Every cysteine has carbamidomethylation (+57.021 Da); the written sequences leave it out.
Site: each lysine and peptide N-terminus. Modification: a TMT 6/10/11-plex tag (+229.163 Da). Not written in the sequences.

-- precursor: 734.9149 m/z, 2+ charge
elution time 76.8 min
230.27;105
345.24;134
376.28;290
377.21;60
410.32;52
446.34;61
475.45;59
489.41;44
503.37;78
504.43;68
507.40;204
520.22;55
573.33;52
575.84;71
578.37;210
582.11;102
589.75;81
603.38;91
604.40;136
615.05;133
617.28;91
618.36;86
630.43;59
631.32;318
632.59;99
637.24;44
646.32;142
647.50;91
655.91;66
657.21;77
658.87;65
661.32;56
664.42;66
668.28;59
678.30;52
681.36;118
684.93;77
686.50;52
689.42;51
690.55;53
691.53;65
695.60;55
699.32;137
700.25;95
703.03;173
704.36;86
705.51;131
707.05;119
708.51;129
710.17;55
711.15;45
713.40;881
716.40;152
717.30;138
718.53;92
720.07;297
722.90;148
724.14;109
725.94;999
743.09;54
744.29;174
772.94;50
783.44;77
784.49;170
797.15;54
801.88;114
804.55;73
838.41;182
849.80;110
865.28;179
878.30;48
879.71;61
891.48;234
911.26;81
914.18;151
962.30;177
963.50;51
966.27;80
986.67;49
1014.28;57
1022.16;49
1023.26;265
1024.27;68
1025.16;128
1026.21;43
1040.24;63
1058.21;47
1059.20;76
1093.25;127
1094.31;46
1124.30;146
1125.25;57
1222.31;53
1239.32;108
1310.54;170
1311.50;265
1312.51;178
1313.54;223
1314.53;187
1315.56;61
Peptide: DTGQIFAMK (99%)
Modified residues: only the fixed ones | Theoretical neutral mass: 1467.8161 Da | Share of listed intensity explained: 27% | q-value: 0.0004 | From protein: Serine/threonine-protein kinase MRCK gamma (CDC42BPG, Q6DT37) | Residues: 92-100 | Species: Homo sapiens | Neutral mass: 1467.815 Da
Peak labels: y1 at 376.28, y2 at 507.40, y3 at 578.37, y5 at 838.41, y6 at 966.27, b1 at 345.24, b2 at 446.34, b3 at 503.37, b4 at 631.32, b5 at 744.29, b6 at 891.48, b7 at 962.30, y2-H2O at 489.41, parent-H2O 2+ at 725.94, y1 isotope at 377.21, b7 isotope at 963.50

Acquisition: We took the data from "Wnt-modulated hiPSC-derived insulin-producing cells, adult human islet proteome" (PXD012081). Sample species: Homo sapiens. Experimental condition: run type: fraction series; material: hiPSC-derived pancreatic endocrine cells and adult pancreatic islets (mixed in TMT pool); extract: basic pH reversed-phase peptide fraction. Proteolysis was carried out with trypsin. Instrument: Orbitrap Fusion, CID. The fragment scans are low resolution (about ±0.5 m/z).